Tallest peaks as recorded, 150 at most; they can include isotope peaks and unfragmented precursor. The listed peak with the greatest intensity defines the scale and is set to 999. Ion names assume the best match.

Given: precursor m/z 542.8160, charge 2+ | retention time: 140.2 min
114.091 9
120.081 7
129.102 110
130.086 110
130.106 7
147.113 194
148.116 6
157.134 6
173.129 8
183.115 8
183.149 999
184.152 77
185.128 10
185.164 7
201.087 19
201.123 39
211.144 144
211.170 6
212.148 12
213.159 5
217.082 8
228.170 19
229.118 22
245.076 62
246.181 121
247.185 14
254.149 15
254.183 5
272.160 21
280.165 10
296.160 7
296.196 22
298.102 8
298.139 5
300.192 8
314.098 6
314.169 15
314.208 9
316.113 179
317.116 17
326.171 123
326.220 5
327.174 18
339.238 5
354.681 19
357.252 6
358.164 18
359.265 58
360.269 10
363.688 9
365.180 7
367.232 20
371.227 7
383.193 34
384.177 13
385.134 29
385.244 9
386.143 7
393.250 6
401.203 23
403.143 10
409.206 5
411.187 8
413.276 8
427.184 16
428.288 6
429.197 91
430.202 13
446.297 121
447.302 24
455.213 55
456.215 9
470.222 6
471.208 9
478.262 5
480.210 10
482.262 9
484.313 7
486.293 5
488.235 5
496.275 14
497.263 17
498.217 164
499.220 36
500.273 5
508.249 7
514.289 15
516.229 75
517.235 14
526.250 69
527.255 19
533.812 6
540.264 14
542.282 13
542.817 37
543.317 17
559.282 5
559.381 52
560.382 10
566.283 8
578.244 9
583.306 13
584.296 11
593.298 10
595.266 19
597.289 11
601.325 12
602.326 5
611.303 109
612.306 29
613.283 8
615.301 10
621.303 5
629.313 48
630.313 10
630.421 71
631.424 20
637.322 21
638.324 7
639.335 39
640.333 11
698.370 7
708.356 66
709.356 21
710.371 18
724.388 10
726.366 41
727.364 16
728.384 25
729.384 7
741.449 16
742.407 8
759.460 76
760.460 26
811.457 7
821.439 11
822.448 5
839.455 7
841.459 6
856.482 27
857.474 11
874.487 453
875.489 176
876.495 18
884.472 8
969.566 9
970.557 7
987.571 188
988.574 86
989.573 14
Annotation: y1 at 147.113, y2 at 246.181, y3 at 359.265, y4 at 446.297, y5 at 559.381, y6 at 630.421, y7 at 759.460, y8 at 874.487, y9 at 987.571, b2 at 211.144, b3 at 326.171, b4 at 455.213, b5 at 526.250, b6 at 639.335, b7 at 726.366, b8 at 839.455, y1-H2O at 129.102, y1-NH3 at 130.086, y2-H2O at 228.170, y4-H2O at 428.288, y7-H2O at 741.449, y7-H2O(2+) at 371.227, y8-H2O at 856.482, y9-H2O at 969.566, b7-H2O at 708.356, b8-H2O at 821.439, a2 at 183.149, a7 at 698.370, a8 at 811.457, precursor-H2O(2+) at 533.812, precursor(2+) at 542.817, int(AL-CO) at 157.134, int(LS-CO) at 173.129, int(AL) at 185.128, int(LV-CO) at 185.164, int(EA) at 201.087, int(LS) at 201.123, int(LV) at 213.159, int(DE-CO) at 217.082, int(ID) at 229.118, int(DE) at 245.076, int(ALS-H2O) at 254.149, int(ALS) at 272.160, int(EAL-H2O) at 296.160, int(LSL-H2O) at 296.196, int(DEA-H2O) at 298.102, int(SLV) at 300.192, int(EAL) at 314.169, int(LSL) at 314.208, int(DEA) at 316.113, int(ALSL) at 385.244, int(EALS) at 401.203, int(LSLV) at 413.276, int(IDEA) at 429.197, y1-H2O+i at 130.106, y1+i at 148.116, a2+i at 184.152, b2+i at 212.148, y2+i at 247.185, int(DEA)+i at 317.116, b3+i at 327.174, y3+i at 360.269, int(IDEA)+i at 430.202, y4+i at 447.302, b4+i at 456.215, b5+i at 527.255, precursor(2+)+i at 543.317, y5+i at 560.382, y6+i at 631.424, b6+i at 640.333, b7-H2O+i at 709.356, b7+i at 727.364, y7+i at 760.460, b8-H2O+i at 822.448, y8+i at 875.489, y8+2i at 876.495, y9+i at 988.574, y9+2i at 989.573
Best candidate: PIDEALSLVK, 99%
Modifications: none | Calculated monoisotopic mass: 1083.6176 Da | Mass error: -0.1 ppm | Intensity explained: 80% | Bond coverage: 9 of 9 | Protein: Large ribosomal subunit protein uL1 (rplA, Q1LI17) | Taxon: Cupriavidus metallidurans | Neutral mass: 1083.617 Da | Cleavage: one end was not made by the enzyme | Order not fixed by the main ion series: none

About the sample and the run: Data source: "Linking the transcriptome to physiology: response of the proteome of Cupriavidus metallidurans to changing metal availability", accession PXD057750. The analysed material came from Cupriavidus metallidurans CH34. Sample conditions: medium: Tris-buffered mineral salt medium with sodium gluconate. Enzyme used for proteolysis: trypsin. Mass spectrometer Orbitrap Exploris 480, fragmentation HCD.